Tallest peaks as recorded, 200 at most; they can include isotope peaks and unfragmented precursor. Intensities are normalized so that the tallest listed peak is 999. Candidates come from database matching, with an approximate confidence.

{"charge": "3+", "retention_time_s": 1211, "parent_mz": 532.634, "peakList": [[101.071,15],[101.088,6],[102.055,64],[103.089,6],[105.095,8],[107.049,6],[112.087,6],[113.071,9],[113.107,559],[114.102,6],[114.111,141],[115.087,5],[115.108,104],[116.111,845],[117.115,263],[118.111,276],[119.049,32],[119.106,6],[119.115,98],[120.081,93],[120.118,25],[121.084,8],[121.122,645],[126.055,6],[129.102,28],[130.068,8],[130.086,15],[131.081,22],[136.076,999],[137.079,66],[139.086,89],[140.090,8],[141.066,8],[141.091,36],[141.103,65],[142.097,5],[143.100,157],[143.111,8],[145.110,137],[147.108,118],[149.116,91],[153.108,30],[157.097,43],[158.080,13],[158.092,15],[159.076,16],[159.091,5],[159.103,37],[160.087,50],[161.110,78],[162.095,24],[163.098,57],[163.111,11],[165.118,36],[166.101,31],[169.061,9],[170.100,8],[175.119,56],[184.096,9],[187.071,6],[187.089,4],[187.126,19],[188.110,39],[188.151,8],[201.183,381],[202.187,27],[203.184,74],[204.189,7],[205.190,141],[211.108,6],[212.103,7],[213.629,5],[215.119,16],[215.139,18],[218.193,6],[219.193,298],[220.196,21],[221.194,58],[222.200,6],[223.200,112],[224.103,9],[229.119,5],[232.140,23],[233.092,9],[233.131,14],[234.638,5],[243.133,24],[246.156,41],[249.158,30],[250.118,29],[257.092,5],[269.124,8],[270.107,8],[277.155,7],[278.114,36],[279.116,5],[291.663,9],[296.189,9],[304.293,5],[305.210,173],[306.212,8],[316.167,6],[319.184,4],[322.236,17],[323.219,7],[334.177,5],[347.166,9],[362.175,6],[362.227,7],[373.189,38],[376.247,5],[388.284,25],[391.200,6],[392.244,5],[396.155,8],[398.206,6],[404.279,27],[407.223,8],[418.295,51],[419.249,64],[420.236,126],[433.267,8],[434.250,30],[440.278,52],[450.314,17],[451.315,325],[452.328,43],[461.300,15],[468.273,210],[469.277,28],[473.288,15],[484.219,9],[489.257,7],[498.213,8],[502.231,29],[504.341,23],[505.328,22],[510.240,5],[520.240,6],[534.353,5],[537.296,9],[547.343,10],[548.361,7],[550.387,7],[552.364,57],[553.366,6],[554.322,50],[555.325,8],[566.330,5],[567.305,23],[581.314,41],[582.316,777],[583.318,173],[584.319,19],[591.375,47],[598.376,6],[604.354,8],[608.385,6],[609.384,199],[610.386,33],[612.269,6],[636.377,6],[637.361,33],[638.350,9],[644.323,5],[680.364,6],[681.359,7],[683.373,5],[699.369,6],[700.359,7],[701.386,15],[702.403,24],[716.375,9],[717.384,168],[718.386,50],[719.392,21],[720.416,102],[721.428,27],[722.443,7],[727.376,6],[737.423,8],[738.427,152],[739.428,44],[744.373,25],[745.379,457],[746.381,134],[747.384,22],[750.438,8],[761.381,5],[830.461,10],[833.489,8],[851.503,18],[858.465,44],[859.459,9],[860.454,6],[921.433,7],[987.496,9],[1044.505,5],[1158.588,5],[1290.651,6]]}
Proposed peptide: [iTRAQ8plex]-YNYIEGTK[iTRAQ8plex]
ID confidence: confident
Modifications: an iTRAQ 8-plex tag on the N-terminus and an iTRAQ 8-plex tag on K8; Elemental formula: C59[13C]14H114N16[15N]2O21; Intensity explained: 66%; Cleavages seen: 7 of 7; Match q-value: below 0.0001; From protein: Carnosine dipeptidase 1 (A0A3Q1G7V7); Species: Acanthochromis polyacanthus; Order not fixed by the main ion series: none
Assigned peaks: Imm-E at 102.055; reporter at 113.107; reporter at 114.102; reporter at 114.111; reporter at 115.108; reporter at 116.111; reporter at 117.115; reporter at 118.111; reporter at 119.106; reporter at 119.115; reporter at 120.118; reporter at 121.122; int. GT-28 at 131.081; Imm-Y at 136.076; Imm-Y isotope at 137.079; int. GT-18 at 141.066; int. GT at 159.076; int. EG-18 at 169.061; int. EG at 187.071; int. IE-28 at 215.139; int. IE at 243.133; int. YI-28 at 249.158; int. NY-28 at 250.118; int. YI at 277.155; int. NY at 278.114; int. NY isotope at 279.116; y3-18^2 at 296.189; whole tag at 305.210; whole tag isotope at 306.212; a1 at 440.278; y1 at 451.315; b1 at 468.273; b1 isotope at 469.277; int. NYIE at 520.240; y2-18 at 534.353; y2 at 552.364; y2 isotope at 553.366; a2 at 554.322; a2 isotope at 555.325; b2 at 582.316; b2 isotope at 583.318; b2 2nd isotope at 584.319; y3-18 at 591.375; y3 at 609.384; y3 isotope at 610.386; a3 at 717.384; a3 isotope at 718.386; a3 2nd isotope at 719.392; y4-18 at 720.416; y4 at 738.427; y4 isotope at 739.428; b3 at 745.379; b3 isotope at 746.381; b3 2nd isotope at 747.384; a4 at 830.461; y5 at 851.503; b4 at 858.465; b5 at 987.496

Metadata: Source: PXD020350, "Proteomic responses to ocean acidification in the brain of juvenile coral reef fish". The biological material was derived from Acanthochromis polyacanthus. The sample: material: whole brain; time: juvenile, 5 weeks old; extract: protein, tryptic peptides, SCX fractionated; mixed channels: control and elevated CO2 (short-term, long-term, inter-generational) for sensitive and tolerant parental phenotypes. The protease used was trypsin. The instrument in this experiment was Q Exactive HF.